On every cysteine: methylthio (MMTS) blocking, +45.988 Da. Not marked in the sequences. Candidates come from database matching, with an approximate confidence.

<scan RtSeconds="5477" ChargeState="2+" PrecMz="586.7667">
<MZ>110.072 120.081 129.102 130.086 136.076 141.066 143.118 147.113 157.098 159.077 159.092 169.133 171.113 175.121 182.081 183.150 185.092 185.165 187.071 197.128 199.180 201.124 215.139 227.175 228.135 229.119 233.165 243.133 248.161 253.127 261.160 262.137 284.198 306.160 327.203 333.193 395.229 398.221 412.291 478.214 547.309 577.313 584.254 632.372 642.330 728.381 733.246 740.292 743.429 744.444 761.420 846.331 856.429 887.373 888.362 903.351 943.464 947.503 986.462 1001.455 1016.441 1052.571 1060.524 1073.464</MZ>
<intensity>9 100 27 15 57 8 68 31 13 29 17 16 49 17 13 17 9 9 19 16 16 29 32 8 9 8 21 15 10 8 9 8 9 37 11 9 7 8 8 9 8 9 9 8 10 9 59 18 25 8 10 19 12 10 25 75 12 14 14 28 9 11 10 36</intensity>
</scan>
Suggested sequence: VGLGICYDMR (prob. 0.99)
Calculated mass: 1171.5188 Da; Matched intensity: 31%; Backbone bonds with an ion: 8 of 9; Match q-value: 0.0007; Source protein: Omega-amidase NIT2 (Nit2, Q497B0)
Matched peaks: 129.102 = a2 | 136.076 = immonium Y | 157.098 = b2 | 175.121 = y1 | 228.135 = int GLG | 284.198 = int LGI | 306.160 = y2 | 327.203 = b4 | 584.254 = y4 | 733.246 = y5 | 846.331 = y6 | 903.351 = y7 | 1016.441 = y8 | 1073.464 = y9

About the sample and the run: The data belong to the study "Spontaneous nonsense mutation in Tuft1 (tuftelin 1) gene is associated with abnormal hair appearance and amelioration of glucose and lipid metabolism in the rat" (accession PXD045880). Sample organism: Rattus norvegicus. Digestion of the proteins employed trypsin. The measurements used Orbitrap Exploris 480 as the mass spectrometer and HCD for fragmentation.